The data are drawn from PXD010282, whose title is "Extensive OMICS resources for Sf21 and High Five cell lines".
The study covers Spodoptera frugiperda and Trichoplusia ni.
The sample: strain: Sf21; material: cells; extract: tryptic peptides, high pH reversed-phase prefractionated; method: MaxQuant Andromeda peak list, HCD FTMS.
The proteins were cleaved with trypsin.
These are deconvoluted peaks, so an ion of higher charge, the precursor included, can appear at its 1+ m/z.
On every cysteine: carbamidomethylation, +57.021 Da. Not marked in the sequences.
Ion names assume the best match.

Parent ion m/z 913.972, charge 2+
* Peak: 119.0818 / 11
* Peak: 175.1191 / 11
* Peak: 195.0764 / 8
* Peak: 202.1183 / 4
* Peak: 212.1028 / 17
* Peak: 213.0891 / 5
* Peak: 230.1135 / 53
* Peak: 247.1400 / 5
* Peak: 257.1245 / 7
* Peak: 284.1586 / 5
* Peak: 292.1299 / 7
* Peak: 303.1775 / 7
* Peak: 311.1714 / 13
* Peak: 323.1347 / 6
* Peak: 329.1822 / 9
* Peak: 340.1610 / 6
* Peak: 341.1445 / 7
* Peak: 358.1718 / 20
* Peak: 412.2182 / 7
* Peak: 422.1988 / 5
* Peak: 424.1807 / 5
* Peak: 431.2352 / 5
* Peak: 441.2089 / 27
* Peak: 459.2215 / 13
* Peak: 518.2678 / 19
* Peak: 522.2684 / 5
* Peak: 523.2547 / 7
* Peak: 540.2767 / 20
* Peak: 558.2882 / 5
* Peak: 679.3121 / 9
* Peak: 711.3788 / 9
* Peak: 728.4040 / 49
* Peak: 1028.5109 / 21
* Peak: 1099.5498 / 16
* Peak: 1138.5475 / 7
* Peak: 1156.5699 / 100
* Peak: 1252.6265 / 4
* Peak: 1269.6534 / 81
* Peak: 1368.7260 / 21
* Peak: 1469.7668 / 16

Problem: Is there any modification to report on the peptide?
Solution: The answer is no.

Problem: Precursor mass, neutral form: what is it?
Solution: Neutral mass = 2 × (m/z − 1.00728) = 1825.929 Da.

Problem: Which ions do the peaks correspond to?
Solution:
175.1191 → y1
303.1775 → y2
431.2352 → y3
518.2678 → y4
1028.5109 → y9
1156.5699 → y11
1269.6534 → y12
1368.7260 → y13
1469.7668 → y14
230.1135 → b2
358.1718 → b3
459.2215 → b4
558.2882 → b5
1252.6265 → y12-NH3
212.1028 → b2-H2O
213.0891 → b2-NH3
340.1610 → b3-H2O
341.1445 → b3-NH3
441.2089 → b4-H2O
540.2767 → b5-H2O
202.1183 → a2
257.1245 → QQ internal
311.1714 → QTV-H2O internal
329.1822 → QTV internal

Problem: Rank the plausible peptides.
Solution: TQQTVIGADGQPISQQR (0.99)

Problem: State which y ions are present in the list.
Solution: y1, y2, y3, y4, y9, y11, y12, y13 and y14.